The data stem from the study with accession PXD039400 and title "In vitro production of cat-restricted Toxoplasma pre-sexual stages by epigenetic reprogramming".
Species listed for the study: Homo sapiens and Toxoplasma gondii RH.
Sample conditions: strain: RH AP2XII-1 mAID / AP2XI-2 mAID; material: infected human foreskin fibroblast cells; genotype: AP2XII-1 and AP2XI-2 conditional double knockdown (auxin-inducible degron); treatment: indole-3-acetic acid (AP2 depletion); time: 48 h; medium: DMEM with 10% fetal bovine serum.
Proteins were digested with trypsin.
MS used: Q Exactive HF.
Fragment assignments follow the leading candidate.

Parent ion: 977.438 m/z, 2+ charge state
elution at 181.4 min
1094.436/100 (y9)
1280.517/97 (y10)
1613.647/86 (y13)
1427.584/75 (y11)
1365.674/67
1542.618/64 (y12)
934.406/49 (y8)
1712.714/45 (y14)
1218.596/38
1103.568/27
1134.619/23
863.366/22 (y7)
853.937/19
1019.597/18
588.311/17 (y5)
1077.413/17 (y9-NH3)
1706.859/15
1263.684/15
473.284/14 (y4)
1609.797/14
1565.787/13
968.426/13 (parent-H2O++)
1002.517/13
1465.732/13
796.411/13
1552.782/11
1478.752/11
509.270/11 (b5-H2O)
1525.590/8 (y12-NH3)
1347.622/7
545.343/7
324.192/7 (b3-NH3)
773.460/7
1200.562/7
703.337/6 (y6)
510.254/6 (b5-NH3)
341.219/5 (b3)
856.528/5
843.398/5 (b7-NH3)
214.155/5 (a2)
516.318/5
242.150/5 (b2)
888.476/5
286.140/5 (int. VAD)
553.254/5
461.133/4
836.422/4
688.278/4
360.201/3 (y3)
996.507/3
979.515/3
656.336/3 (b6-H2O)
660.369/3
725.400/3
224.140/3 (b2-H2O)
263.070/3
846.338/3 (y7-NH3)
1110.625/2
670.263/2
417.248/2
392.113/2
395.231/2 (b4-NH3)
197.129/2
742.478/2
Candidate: QLVADFWC(cam)AC(cam)DDIQGR, 99%
Chemical formula: C83H124N24O27S2
Monoisotopic mass: 1952.8509 Da
Matched intensity: 63%
Observed mass: 1952.861 Da